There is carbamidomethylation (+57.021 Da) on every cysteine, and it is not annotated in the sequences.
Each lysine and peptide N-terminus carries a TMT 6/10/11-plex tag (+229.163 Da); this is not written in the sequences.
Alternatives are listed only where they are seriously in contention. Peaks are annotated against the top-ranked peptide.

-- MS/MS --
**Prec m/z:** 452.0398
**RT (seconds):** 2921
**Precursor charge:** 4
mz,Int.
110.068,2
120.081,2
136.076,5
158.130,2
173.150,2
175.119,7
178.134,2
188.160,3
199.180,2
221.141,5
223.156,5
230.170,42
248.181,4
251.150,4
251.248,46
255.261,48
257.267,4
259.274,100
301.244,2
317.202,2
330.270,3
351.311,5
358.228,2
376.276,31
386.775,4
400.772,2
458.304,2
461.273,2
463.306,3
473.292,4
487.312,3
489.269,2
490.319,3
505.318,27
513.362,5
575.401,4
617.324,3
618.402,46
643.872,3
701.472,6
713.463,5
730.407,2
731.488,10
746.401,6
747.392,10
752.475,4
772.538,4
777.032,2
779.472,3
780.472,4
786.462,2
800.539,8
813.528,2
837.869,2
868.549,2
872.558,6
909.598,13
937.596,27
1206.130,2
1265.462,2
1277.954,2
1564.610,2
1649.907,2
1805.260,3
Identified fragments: y1 +K = 376.276, y2 +E = 505.318, y3 +I = 618.402, y4 +I = 731.488, y5 +H = 868.549, b2 +KN = 701.472, b3 +V = 800.539, b3 2+ = 400.772, b4 +H = 937.596, y2-H2O = 487.312, a3 = 772.538, a4 = 909.598, whole tag = 230.170
Interpretation: KNVHHIIEK, 99%
Calculated monoisotopic mass: 1804.1292 Da; Precursor error: +0.5 ppm; Share of listed intensity explained: 39%; Bond coverage: 7 of 8; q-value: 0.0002; Organism: Mytilus galloprovincialis; Order not shown by the fragments: K1-N2

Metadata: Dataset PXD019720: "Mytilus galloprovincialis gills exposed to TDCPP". Sample source (organism): Mytilus galloprovincialis. Conditions of this sample: run type: fraction series; material: gills; mixed conditions: control, solvent control (acetone) and TDCPP 10 µg/L at 7 and 28 days; extract: high pH reversed-phase peptide fraction; fraction: fraction 7. Enzymatic digestion was performed using trypsin. Acquisition instrument: LTQ Orbitrap Elite.